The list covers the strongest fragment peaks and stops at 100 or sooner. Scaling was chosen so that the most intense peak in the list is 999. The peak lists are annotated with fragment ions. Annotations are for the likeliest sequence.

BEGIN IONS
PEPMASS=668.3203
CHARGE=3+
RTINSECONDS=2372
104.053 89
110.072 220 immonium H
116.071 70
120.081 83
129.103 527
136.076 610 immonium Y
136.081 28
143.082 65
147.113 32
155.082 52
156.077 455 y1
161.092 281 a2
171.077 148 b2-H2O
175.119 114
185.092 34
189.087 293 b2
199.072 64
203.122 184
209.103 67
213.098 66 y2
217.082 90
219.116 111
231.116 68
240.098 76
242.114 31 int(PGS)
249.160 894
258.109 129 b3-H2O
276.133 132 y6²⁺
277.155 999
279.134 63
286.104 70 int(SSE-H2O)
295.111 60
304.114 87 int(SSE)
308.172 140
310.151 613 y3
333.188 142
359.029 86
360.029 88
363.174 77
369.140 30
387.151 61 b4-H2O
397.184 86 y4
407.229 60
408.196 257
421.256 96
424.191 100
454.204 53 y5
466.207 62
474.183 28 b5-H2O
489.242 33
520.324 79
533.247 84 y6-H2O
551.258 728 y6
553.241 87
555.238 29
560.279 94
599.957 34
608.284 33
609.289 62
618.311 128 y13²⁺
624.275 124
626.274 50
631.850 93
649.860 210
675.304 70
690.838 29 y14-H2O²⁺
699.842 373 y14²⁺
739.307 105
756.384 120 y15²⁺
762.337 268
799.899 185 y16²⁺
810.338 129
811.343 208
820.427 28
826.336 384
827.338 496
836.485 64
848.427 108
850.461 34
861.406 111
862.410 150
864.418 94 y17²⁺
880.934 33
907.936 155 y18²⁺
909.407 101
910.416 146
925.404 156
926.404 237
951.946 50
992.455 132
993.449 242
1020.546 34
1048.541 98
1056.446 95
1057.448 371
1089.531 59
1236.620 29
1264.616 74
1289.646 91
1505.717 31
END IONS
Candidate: TSSESIYSRPGSSIPGSPGH - 0.99
Chemical formula: C84H131N25O32
Theoretical neutral mass: 2001.9392 Da
Share of listed intensity explained: 35%
Bond coverage: 12 of 19
Organism: Homo sapiens
Measured neutral mass: 2001.939 Da
Order taken from the database: T1-S2, S8-I14

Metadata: This sample is of Homo sapiens origin. Fragmented by HCD.